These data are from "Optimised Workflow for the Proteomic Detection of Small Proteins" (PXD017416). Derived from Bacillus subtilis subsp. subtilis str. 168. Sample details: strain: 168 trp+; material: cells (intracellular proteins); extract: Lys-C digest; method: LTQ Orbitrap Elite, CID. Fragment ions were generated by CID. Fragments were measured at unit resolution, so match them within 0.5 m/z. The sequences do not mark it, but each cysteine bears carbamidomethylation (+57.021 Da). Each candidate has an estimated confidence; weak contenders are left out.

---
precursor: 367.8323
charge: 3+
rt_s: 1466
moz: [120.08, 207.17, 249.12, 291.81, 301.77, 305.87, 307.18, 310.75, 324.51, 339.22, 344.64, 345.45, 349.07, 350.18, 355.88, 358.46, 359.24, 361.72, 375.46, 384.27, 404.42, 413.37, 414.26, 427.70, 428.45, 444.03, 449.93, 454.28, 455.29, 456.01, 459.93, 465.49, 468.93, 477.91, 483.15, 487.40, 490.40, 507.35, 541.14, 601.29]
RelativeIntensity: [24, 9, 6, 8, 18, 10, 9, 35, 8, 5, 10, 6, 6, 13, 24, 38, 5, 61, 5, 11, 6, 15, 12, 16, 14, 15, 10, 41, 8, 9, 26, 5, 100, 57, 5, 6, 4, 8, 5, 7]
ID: FEHSFFCK 99%
Modified residues: only the fixed ones; Elemental formula: C52H68N12O13S; Calculated mass: 1100.4750 Da; Explained intensity: 26%; Taxon: Bacillus subtilis
Marked peaks: y7(2+) (477.91), y3 (454.28), immonium F (120.08), y6(2+) (413.37), y5(2+) (344.64), y2 (307.18), y3 13C (455.29), y4 (601.29), a2 (249.12)